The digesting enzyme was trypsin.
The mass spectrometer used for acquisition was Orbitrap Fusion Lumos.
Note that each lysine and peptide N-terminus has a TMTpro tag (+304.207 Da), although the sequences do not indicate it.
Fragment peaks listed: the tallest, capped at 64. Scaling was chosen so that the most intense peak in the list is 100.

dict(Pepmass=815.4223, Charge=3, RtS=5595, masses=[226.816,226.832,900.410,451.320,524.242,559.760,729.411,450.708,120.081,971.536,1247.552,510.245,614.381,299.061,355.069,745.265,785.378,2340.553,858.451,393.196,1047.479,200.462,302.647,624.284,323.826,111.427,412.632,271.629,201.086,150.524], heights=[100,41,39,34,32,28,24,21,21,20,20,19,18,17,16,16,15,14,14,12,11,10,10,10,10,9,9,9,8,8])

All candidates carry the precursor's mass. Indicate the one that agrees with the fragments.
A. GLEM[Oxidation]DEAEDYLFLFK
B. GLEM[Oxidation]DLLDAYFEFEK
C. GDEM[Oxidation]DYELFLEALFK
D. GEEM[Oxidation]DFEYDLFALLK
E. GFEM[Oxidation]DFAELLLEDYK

GFEM[Oxidation]DFAELLLEDYK, option E.

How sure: 99%
Identified fragments: 120.081 -> immonium F, 451.320 -> y1, 614.381 -> y2, 729.411 -> y3, 785.378 -> b4, 858.451 -> y4, 900.410 -> b5, 971.536 -> y5, 1047.479 -> b6, 1247.552 -> b8